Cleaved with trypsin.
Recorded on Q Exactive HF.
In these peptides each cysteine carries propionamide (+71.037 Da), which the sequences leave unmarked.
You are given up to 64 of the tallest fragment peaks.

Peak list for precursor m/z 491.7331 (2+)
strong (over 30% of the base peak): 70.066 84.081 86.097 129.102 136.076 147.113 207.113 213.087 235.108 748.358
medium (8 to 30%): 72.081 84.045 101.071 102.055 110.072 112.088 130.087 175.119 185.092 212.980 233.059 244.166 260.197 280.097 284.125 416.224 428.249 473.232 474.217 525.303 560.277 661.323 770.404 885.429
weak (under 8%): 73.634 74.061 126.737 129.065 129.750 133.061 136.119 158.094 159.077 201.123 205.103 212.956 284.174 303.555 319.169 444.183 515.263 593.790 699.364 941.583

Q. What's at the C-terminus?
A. The residue is arginine (R).

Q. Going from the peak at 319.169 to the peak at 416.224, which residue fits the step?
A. Difference 97.055, in line with proline (P) (residue mass 97.053).

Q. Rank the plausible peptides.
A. AYSTGSPGSR [confident]

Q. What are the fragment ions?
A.
ion	m/z
Imm-P	70.066
Imm-T	74.061
Imm-R-NH3	112.088
Imm-Y	136.076
y1-NH3	158.094
internal TG	159.077
y1	175.119
internal SP	185.092
a2	207.113
b2	235.108
y3	319.169
y4	416.224
y6	560.277
y7	661.323
y8	748.358

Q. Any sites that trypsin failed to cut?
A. None were missed.